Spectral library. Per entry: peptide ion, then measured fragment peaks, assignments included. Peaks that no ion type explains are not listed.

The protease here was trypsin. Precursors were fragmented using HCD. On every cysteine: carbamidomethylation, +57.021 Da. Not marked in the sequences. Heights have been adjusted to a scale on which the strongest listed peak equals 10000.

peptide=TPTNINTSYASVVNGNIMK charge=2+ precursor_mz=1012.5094
(278.157) 3606 (y2)
(414.197) 10000 (b4)
(562.301) 4187 (y5)
(676.342) 5957 (y6)
(775.402) 5249 (y7)
(961.509) 4058 (y9)
(1032.557) 5742 (y10)
(1282.645) 4226 (y12)
(1383.701) 4617 (y13)
(1497.734) 7905 (y14)
Confidence: high, 99%

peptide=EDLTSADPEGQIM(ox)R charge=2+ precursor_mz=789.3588
(175.118) 1547 (y1)
(215.139) 1600 (int LT)
(245.076) 4401 (b2)
(358.163) 1763 (b3)
(459.210) 1374 (b4)
(620.320) 1324 (y5)
(782.414) 10000 (y7-CH4SO)
(846.411) 8820 (y7)
(961.436) 2827 (y8)
(1032.465) 1759 (y9)
(1055.514) 2964 (y10-CH4SO)
(1119.507) 2585 (y10)
Confidence: high, 99%

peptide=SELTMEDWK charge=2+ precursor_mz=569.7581
(129.102) 4754 (y1-H2O)
(130.086) 1609 (y1-NH3)
(147.113) 3897 (y1)
(159.091) 1084 (imm(W))
(189.087) 10000 (a2)
(217.082) 9423 (b2)
(330.168) 1273 (b3)
(333.191) 5500 (y2)
(376.118) 1429 (int MED)
(448.219) 1445 (y3)
(477.169) 1328 (int TMED)
(708.303) 2556 (y5)
(809.351) 4045 (y6)
(922.438) 3961 (y7)
Confidence: high, 99%

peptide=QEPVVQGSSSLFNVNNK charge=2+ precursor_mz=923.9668
(169.134) 9229 (int PV-CO)
(197.128) 6787 (int PV)
(230.113) 3906 (a2)
(240.098) 2057 (b2-H2O)
(258.108) 2419 (b2)
(296.197) 3428 (int PVV)
(338.135) 2761 (b3-NH3)
(355.160) 1813 (b3)
(358.173) 1740 (y3-NH3)
(375.197) 4529 (y3)
(437.202) 3325 (b4-NH3)
(474.265) 1650 (y4)
(536.268) 1641 (b5-NH3)
(553.292) 1964 (b5)
(588.309) 3523 (y5)
(735.378) 2294 (y6)
(795.419) 3994 (y15²⁺)
(915.461) 1901 (parent-NH3²⁺)
(935.502) 1975 (y8)
(1022.529) 2355 (y9)
(1109.548) 1821 (y10)
(1149.562) 1589 (y11-NH3)
(1166.579) 10000 (y11)
(1277.612) 4771 (y12-NH3)
(1294.635) 5420 (y12)
(1355.659) 1626 (b13-H2O)
(1393.706) 4150 (y13)
(1589.831) 2864 (y15)
Confidence: high, 99%